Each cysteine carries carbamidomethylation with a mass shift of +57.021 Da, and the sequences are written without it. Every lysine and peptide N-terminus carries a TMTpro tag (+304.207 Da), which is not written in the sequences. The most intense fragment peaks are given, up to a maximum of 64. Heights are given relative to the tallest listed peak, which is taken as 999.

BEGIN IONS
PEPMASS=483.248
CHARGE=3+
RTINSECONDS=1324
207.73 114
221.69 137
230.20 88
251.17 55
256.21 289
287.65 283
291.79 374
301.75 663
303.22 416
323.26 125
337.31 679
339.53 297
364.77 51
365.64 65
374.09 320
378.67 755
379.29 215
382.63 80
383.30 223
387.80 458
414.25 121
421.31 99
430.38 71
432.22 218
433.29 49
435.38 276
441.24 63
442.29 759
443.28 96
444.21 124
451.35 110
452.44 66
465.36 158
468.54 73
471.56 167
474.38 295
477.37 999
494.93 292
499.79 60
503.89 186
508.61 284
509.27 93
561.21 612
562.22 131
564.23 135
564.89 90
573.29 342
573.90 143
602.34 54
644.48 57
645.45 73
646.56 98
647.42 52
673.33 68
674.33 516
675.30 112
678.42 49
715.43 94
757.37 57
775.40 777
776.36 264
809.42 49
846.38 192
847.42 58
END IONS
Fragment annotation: 221.69: b1^2+, 301.75: b2^2+, 303.22: y2, 337.31: b3^2+, 378.67: b4-H2O^2+, 387.80: b4^2+, 414.25: a1 or y3-H2O, 432.22: y3, 433.29: y3 M+1, 435.38: b5-H2O^2+, 442.29: b1, 443.28: b1 M+1, 444.21: b5^2+, 477.37: precursor-H2O^3+, 499.79: b6-H2O^2+, 503.89: y8^2+, 561.21: y4, 562.22: y4 M+1, 564.23: b7-H2O^2+, 573.29: b7^2+, 602.34: b2, 673.33: b3, 674.33: y5, 675.30: y5 M+1, 757.37: y6-H2O, 775.40: y6, 776.36: y6 M+1, 846.38: y7, 847.42: y7 M+1
First choice: HCATLEEQR (very high)
PTMs: only the fixed ones; Chemical formula: C53[13C]7H99N17[15N]2O20S; Cleavages seen: 7 of 8; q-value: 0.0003; Protein: Golgin subfamily A member 1 (Golga1, A6JEW1); Position in protein: 236-244; Organism: Rattus norvegicus; Stretches of unproven order: Q8-R9

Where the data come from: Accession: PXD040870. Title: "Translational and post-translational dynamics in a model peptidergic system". The origin of the sample is Rattus norvegicus. Sample details: strain: Sprague Dawley; material: supraoptic nucleus (neuronal cell bodies); group: treatments mixed within TMT plex: control and 48 h water deprivation; fraction: 13. Proteolysis was carried out with trypsin. Precursors were fragmented using CID; instrument: Orbitrap Fusion Lumos. Fragments were measured at unit resolution, so match them within 0.5 m/z.